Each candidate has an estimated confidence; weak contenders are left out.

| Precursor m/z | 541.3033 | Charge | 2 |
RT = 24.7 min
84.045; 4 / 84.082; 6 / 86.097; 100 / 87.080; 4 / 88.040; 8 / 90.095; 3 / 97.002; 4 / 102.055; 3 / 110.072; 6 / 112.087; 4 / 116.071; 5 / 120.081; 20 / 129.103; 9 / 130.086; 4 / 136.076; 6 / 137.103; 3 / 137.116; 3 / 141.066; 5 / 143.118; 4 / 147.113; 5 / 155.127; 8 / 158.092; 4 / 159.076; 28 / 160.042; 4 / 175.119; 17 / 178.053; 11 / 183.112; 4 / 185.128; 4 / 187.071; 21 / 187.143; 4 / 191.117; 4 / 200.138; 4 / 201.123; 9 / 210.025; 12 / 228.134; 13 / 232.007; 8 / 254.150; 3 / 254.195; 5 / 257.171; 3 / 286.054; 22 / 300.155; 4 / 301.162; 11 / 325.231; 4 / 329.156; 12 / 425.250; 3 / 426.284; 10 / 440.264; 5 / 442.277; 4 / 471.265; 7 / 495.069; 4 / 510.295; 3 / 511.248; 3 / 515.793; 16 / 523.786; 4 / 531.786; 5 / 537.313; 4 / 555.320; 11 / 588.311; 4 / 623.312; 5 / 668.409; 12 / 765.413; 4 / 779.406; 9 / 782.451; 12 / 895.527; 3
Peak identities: y1 155.13, y2 254.20, y3 325.23, y4 426.28, y5 555.32, y6 668.41, y7 782.45, y8 895.53, b2 187.07, b3 300.16, y1-H2O 137.12, y5-H2O 537.31, y7-NH3 765.41, a1 88.04, a2 159.08, internal AL 185.13, internal LN-CO 200.14, internal LN 228.13, imm. E-H2O 84.05, imm. L/I 86.10, imm. E 102.06
ID: DALNIETAVK[Label:13C(6)15N(2)], confident, 99%
PTMs: a heavy SILAC label on K10; Precursor mass error: +1.3 ppm; Share of listed intensity explained: 48%; Bonds covered: 8 of 9; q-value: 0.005; Protein: Annexin A2 (Anxa2, P07356); Protein positions: 38-47; Organism: Mus musculus

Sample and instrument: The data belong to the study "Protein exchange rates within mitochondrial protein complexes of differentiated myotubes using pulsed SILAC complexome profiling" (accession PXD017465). Source species: Mus musculus. Differentiated mouse C2C12 myotubes were pulse-labelled with heavy SILAC amino acids for 6 or 7 hours. Mitochondrial complexes were separated by blue native PAGE and the gel was cut into 48 slices, to measure protein exchange rates within mitochondrial complexes. The sample: strain: C2C12; material: differentiated myotubes, mitochondrial fraction; treatment: pulsed SILAC heavy arginine and lysine; time: 6 hours labelling. The digesting enzyme was trypsin. MS instrument: Q Exactive | fragmentation: HCD.